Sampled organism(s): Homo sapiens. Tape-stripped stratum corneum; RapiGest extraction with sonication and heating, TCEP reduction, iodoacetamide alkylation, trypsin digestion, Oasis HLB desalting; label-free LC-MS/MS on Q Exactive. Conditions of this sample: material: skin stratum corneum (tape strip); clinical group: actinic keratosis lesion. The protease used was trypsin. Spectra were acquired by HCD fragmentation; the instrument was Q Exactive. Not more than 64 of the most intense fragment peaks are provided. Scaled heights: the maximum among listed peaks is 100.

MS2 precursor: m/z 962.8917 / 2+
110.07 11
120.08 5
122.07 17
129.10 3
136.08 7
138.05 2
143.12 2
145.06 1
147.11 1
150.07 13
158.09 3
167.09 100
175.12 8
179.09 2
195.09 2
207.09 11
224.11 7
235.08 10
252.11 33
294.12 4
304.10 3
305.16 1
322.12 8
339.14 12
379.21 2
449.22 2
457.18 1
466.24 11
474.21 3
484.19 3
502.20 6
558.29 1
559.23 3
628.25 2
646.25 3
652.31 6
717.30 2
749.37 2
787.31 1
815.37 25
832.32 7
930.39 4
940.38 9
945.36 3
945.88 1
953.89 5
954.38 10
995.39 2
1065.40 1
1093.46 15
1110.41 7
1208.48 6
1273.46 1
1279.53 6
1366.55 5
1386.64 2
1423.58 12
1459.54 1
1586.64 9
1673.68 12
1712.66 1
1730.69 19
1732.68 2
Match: (+57.02)-HGSYGSADYDYGESGFR (confidence 50%); H(+57.02)GSYGSADYDYGESGFR (confidence 40%)
The peaks do not settle the modification site.
Marked peaks, assuming the first: 175.12 y1+, 379.21 y3+, 466.24 y4+, 652.31 y6+, 815.37 y7+, 930.39 y8+, 1093.46 y9+, 1208.48 y10+, 1279.53 y11+, 1366.55 y12+, 1423.58 y13+, 1586.64 y14+, 1673.68 y15+, 1730.69 y16+, 195.09 b1+, 252.11 b2+, 339.14 b3+, 502.20 b4+, 559.23 b5+, 646.25 b6+, 717.30 b7+, 832.32 b8+, 995.39 b9+, 1110.41 b10+, 1459.54 b13+, 158.09 y1-NH3+, 305.16 y2-NH3+, 449.22 y4-NH3+, 457.18 y8-NH3++, 484.19 b4-H2O+, 628.25 b6-H2O+, 167.09 a1+, 224.11 a2+, 474.21 a4+, 953.89 precursor-H2O++, 954.38 precursor-NH3++, 145.06 internal GS, 110.07 Imm-H, 120.08 Imm-F, 136.08 Imm-Y